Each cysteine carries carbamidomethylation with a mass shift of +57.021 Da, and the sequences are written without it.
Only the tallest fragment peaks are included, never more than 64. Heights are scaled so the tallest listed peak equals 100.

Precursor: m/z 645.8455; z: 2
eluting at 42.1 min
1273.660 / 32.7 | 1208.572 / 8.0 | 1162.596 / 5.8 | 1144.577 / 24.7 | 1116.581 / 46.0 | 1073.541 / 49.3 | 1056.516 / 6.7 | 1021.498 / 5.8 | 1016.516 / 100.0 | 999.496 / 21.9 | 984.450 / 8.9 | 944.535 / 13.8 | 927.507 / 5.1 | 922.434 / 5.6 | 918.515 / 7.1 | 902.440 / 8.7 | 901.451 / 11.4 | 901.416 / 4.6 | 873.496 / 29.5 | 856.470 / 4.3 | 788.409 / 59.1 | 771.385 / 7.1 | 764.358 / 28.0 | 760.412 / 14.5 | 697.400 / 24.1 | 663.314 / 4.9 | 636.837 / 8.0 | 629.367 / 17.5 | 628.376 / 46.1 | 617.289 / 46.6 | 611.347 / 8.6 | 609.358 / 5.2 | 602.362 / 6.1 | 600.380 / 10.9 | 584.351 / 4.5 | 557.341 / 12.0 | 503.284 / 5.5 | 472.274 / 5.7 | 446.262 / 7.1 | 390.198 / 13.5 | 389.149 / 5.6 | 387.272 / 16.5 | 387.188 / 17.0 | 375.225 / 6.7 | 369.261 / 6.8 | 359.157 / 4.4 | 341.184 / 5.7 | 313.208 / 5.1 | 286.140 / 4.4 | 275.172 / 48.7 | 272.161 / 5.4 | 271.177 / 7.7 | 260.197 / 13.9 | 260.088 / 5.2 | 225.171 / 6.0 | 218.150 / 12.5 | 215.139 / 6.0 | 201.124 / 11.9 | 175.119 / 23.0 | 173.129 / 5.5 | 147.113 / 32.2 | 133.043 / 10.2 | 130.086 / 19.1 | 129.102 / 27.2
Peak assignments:
- 147.113: y1+
- 218.150: y2+
- 275.172: y3+
- 390.198: y4+
- 503.284: y5+
- 663.314: y6+
- 922.434: y9+
- 1021.498: y10+
- 369.261: b3+
- 557.341: b5+
- 628.376: b6+
- 788.409: b7+
- 1016.516: b9+
- 1073.541: b10+
- 1144.577: b11+
- 129.102: y1-H2O+
- 130.086: y1-NH3+
- 201.124: y2-NH3+
- 1116.581: y11-H2O+
- 611.347: b6-NH3+
- 771.385: b7-NH3+
- 999.496: b9-NH3+
- 1056.516: b10-NH3+
- 600.380: a6+
- 760.412: a7+
- 636.837: precursor-H2O++
- 286.140: int. LDG
- 389.149: int. CLD
- 133.043: Imm-C(cam)
Peptide: RIVSTACLDGAK (0.99)
Mods: only the fixed ones; Formula: C53H95N17O18S; Calculated mass: 1289.6762 Da; Precursor error: +0.2 ppm; Share of listed intensity explained: 60%; Bond coverage: 9 of 11; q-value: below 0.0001; Measured neutral mass: 1289.676 Da; Residues whose order the peaks leave open: R1-I2, S4-T5

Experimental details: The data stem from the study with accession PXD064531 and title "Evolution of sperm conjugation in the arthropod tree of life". The protein sample was treated with trypsin for digestion. Which instrument? Orbitrap Fusion Lumos.